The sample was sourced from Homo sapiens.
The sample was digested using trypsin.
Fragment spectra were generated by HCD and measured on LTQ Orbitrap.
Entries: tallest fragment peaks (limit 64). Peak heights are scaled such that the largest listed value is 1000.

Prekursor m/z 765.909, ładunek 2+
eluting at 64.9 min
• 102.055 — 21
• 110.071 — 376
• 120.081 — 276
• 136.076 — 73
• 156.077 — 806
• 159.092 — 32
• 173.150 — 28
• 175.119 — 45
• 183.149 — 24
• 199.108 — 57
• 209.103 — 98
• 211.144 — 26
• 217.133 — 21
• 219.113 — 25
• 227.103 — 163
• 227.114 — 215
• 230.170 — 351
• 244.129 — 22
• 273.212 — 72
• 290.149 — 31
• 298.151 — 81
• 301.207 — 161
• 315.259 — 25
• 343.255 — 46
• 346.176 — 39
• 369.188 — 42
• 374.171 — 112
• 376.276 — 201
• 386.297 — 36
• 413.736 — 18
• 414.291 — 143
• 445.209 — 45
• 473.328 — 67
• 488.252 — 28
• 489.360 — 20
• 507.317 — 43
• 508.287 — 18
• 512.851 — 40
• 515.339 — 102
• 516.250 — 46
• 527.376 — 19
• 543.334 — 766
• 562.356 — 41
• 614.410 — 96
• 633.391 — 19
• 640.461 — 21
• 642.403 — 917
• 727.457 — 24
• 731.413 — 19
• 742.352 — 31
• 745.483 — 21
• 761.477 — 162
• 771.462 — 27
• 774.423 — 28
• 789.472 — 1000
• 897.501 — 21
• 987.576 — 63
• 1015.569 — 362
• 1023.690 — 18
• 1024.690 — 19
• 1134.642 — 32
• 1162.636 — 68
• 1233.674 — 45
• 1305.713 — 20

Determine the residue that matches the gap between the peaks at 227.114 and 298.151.
Subtraction gives 71.037, which matches the residue mass of alanine (A) (71.037).

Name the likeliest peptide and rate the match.
[TMT6plex]-ALEVFPEFAAAH (very high)

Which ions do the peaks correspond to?
102.055: imm(E)
110.071: imm(H)
120.081: imm(F)
156.077: y(1)
199.108: internal PE-CO
209.103: y(2)-H2O
219.113: internal FA
227.103: internal PE
227.114: y(2)
230.170: whole tag
273.212: a(1)
290.149: internal FAA
298.151: y(3)
301.207: b(1)
369.188: y(4)
374.171: internal FPE
386.297: a(2)
414.291: b(2)
445.209: internal PEFA
515.339: a(3)
516.250: internal PEFAA
543.334: b(3)
614.410: a(4)
642.403: b(4)
742.352: y(7)
761.477: a(5)
771.462: b(5)-H2O
789.472: b(5)
987.576: a(7)
1015.569: b(7)
1134.642: a(8)
1162.636: b(8)
1233.674: b(9)

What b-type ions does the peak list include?
b1, b2, b3, b4, b5, b7, b8 and b9.

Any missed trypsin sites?
None were missed.

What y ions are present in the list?
y1, y2, y3, y4 and y7.